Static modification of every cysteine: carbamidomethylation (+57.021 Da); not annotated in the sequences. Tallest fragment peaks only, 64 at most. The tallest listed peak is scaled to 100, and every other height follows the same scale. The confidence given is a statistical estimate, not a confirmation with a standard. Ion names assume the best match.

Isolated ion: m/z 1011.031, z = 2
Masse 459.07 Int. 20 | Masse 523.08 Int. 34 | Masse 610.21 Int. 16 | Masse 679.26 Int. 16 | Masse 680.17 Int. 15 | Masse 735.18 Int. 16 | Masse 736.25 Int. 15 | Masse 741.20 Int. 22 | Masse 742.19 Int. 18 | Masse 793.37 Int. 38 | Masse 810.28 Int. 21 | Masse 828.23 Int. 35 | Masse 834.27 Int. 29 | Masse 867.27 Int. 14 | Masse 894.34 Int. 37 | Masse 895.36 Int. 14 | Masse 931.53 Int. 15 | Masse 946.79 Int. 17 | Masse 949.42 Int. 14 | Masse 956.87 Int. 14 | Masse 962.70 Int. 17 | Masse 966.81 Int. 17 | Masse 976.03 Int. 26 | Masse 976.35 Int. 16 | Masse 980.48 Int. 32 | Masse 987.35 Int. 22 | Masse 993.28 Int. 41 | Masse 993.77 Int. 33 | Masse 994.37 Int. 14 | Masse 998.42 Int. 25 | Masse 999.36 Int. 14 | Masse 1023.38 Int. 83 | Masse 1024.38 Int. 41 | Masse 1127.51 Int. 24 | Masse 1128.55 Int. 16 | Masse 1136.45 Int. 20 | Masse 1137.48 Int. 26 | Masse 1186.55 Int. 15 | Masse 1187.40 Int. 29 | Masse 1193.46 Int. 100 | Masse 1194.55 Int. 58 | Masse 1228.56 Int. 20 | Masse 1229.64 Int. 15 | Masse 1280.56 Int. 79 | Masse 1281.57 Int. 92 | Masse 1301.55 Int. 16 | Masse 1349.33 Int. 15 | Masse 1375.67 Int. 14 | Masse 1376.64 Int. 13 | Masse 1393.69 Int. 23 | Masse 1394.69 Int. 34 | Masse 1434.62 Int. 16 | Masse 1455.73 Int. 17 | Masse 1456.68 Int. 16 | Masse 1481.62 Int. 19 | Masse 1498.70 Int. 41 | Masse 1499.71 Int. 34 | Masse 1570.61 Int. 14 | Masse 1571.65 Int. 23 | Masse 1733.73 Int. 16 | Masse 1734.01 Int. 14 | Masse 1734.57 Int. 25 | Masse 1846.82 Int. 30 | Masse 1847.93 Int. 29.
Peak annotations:
610.21 b_7-18
679.26 y_5
741.20 b_8
793.37 y_6
810.28 b_9-18
828.23 b_9
867.27 b_10-18
894.34 y_7
895.36 y_7 iso1
980.48 b_11-18
998.42 b_11
999.36 b_11 iso1
1023.38 y_8
1024.38 y_8 iso1
1127.51 b_12
1128.55 b_12 iso1
1136.45 y_9
1193.46 y_10
1194.55 y_10 iso1
1228.56 b_13
1229.64 b_13 iso1
1280.56 y_11
1375.67 y_12-18
1376.64 y_12-18 iso1
1393.69 y_12
1455.73 b_15
1456.68 b_15 iso1
1570.61 b_16
1733.73 b_17
1846.82 b_18
1847.93 b_18 iso1
Peptide: AALAETAISGIETNLDYLR
Reliability: 99%
PTMs: none
Elemental formula: C88H145N23O31
Calculated monoisotopic mass: 2020.0477 Da
Explained intensity: 54%
Bond coverage: 12 of 18
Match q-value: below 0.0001
Measured neutral mass: 2020.047 Da

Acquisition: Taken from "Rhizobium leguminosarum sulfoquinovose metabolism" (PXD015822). The sample comes from Rhizobium cf. leguminosarum. The protease used was trypsin. Which instrument and fragmentation? LTQ Orbitrap Elite and CID. Fragments were measured at unit resolution, so match them within 0.5 m/z.